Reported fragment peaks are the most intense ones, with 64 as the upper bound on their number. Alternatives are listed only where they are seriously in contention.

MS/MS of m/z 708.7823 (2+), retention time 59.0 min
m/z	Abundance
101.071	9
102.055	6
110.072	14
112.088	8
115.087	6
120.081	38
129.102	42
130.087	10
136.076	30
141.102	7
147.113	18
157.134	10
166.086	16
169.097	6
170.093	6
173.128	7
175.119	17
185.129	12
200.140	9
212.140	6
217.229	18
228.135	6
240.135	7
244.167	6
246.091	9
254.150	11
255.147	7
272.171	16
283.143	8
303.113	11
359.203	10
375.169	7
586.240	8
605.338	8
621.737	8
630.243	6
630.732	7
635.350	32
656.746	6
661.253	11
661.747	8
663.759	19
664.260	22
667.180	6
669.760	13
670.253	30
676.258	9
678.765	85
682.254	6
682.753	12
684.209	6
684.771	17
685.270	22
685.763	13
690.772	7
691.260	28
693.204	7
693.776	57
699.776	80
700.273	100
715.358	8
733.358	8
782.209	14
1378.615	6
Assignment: NMGYYDYISPR with a calcium ion in place of two protons (+37.947 Da) (unlocalised)
P(correct): 65%
Observed mass: 1415.550 Da
What each peak is: y1 (175.12), y2 (272.17), y3 (359.20), y5 (635.35), y9(2+) (586.24), b2 (246.09), b3 (303.11), b6 (782.21), y2-NH3 (255.15), prec-H2O(2+) (699.78), prec-NH3(2+) (700.27), imm R-NH3 (112.09), imm Y (136.08)

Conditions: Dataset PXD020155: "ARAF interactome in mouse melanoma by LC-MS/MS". Taxon: Mus musculus. Sample conditions: strain: NRAS-mutated mouse melanoma cells; material: cultured melanoma cells; medium: HAM F-12 with 10% fetal bovine serum; extract: anti-ARAF immunoprecipitation, on-bead tryptic digest. Proteins were digested with trypsin. The instrument was Q Exactive HF-X, and the fragmentation method was HCD.